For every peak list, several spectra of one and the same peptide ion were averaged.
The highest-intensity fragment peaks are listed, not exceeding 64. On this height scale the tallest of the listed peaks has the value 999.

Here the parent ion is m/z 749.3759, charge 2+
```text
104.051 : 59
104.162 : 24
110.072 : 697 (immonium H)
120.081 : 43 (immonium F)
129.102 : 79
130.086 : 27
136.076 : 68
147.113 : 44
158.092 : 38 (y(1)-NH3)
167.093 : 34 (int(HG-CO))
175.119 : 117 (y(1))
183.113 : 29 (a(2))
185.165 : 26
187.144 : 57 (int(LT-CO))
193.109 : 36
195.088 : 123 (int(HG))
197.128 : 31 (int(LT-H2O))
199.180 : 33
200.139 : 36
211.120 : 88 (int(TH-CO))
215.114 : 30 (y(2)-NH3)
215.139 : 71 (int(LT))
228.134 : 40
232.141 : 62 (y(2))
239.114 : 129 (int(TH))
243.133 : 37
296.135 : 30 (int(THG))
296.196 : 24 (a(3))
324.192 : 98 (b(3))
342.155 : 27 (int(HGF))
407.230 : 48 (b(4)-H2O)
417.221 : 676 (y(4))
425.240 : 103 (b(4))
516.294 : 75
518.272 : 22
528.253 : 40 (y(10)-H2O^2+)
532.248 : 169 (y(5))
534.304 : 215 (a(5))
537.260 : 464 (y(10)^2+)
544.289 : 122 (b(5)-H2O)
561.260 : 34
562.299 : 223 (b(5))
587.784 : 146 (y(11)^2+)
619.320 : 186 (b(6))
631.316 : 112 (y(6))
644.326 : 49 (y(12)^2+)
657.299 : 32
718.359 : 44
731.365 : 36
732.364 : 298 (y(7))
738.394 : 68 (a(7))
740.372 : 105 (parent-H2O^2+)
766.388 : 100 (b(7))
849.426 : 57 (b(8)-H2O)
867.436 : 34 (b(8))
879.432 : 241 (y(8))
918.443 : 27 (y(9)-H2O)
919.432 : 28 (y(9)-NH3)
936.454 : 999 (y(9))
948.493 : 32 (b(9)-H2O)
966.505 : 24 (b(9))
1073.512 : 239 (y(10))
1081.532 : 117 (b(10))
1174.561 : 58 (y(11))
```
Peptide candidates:
- Q[Gln->pyro-Glu]VLTHGFTVDGQGR	99%
Modifications: cyclisation to pyroglutamate on Q1 | Chemical formula: C65H100N20O21 | Bond coverage: 11 of 13 | Source protein: Isoleucine--tRNA ligase (ileS, P00956) | Position in protein: 588-601 | Taxon: Escherichia coli | Residues the ladder does not order: Q1-V2, G11-Q12

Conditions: In terms of species, the sample is from Escherichia coli. The data were collected using HCD fragmentation.